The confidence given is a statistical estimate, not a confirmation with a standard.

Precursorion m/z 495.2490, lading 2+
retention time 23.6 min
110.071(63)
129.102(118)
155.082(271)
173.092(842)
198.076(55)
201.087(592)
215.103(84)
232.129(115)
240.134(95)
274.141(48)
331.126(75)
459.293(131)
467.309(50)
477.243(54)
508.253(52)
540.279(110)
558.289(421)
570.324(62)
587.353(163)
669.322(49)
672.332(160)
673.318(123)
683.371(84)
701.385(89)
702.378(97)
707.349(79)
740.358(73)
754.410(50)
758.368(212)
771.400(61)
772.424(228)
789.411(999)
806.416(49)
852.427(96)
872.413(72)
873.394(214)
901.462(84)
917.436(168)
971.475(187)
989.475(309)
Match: AESDQKVNV
Conf.: confident
Alternative assignments: none
Error: +0.9 ppm; Protein: Interferon-inducible protein AIM2 (AIM2, O14862); Species: Homo sapiens; Precursor neutral mass: 988.483 Da
Assigned peaks:
110.071(63) (?)
129.102(118) (?)
155.082(271) (?)
173.092(842) (a(2))
198.076(55) (?)
201.087(592) (b(2))
215.103(84) (y(2)-NH3)
232.129(115) (y(2))
240.134(95) (?)
274.141(48) (?)
331.126(75) (internal-SDQ)
459.293(131) (y(4))
467.309(50) (?)
477.243(54) (?)
508.253(52) (?)
540.279(110) (?)
558.289(421) (?)
570.324(62) (y(5)-NH3)
587.353(163) (y(5))
669.322(49) (?)
672.332(160) (?)
673.318(123) (?)
683.371(84) (?)
701.385(89) (?)
702.378(97) (y(6))
707.349(79) (?)
740.358(73) (b(7)-H2O)
754.410(50) (?)
758.368(212) (b(7))
771.400(61) (y(7)-H2O)
772.424(228) (?)
789.411(999) (y(7))
806.416(49) (?)
852.427(96) (?)
872.413(72) (b(8))
873.394(214) (?)
901.462(84) (?)
917.436(168) (?)
971.475(187) (?)
989.475(309) (?)

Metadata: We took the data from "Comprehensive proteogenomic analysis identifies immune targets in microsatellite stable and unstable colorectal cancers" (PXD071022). Species sampled: Homo sapiens. Recorded for this sample: material: primary tumor tissue (large intestine); clinical group: mucinous adenocarcinoma; extract: HLA class I peptides (W6/32 immunoprecipitation). These peptides were analyzed without prior protease digestion. Acquired on Orbitrap Ascend.